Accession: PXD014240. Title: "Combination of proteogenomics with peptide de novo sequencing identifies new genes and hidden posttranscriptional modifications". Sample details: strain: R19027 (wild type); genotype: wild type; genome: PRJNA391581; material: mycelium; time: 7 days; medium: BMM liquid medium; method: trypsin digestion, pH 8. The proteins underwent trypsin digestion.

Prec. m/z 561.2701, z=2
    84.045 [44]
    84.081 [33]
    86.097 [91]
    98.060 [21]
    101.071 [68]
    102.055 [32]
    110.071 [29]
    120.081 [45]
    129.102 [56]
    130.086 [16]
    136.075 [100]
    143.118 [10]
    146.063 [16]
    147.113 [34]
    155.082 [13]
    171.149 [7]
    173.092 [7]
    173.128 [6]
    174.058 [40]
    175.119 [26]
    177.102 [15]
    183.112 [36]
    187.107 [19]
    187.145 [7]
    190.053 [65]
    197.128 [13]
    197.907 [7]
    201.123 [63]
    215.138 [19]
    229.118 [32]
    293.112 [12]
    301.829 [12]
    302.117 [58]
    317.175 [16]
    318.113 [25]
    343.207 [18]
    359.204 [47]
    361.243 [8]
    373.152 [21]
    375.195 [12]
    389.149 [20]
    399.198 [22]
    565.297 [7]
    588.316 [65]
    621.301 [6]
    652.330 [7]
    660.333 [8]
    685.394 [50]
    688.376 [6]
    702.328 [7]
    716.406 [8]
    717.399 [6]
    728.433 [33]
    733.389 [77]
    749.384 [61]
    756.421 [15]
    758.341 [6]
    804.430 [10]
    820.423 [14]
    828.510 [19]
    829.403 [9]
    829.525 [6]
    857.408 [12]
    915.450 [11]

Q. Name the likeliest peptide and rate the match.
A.
1. (ac)-MQAPSGM(ox)LTK | firm

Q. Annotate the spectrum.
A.
Imm-Q-NH3: 84.045
Imm-K-NH3: 84.081
Imm-L/I: 86.097
Imm-Q: 101.071
y1-H2O: 129.102
y1-NH3: 130.086
a1: 146.063
y1: 147.113
b1: 174.058
b2: 302.117
y3: 361.243
b3: 373.152
y7++: 375.195
PSGM(ox) internal: 389.149
y5: 565.297
y6: 652.330
y7: 749.384
y8-CH4SO: 756.421
y8: 820.423

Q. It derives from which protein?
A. Coatomer subunit alpha (SMACR_03535, A0A8S8ZZB5), residues 1 to 10.

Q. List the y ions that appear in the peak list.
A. y1, y3, y5, y6, y7 and y8.